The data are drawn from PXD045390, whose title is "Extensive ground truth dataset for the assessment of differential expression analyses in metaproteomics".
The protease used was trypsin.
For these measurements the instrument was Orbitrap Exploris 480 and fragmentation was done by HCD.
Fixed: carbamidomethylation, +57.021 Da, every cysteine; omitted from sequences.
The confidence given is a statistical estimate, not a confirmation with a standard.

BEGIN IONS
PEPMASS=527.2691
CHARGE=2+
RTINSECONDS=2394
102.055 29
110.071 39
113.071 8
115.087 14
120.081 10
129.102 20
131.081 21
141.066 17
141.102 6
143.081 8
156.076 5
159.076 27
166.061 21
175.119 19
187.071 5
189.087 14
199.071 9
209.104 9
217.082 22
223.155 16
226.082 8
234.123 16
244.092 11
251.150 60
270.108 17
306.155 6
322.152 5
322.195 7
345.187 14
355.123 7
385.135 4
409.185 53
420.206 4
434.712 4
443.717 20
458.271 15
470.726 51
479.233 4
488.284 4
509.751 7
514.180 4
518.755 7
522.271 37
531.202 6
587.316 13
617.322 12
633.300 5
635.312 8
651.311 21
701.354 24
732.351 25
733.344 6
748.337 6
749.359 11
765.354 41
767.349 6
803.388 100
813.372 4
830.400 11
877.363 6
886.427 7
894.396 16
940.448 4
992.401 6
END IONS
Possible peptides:
#1 LHADEEALR 99%
PTMs: none | Theoretical neutral mass: 1052.5251 Da | Matched intensity: 36% | Bonds covered: 6 of 8 | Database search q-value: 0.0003 | Precursor neutral mass: 1052.524 Da | Stretches of unproven order: E6-L8
Fragment ions:
  175.12 y(1)
  488.28 y(4)
  617.32 y(5)
  732.35 y(6)
  803.39 y(7)
  940.45 y(8)
  470.73 y(8)^2
  251.15 b(2)
  223.16 a(2)
  518.76 precursor-NH3^2
  102.06 immonium E
  110.07 immonium H
Probable second peptide in the scan: ASENELSM[Oxidation]R (2+), giving b(2) 159.08, y(2) 322.15, y(3) 409.19, y(4) 522.27, b(5) 531.20, y(5) 651.31, y(6) 765.35, y(7) 894.40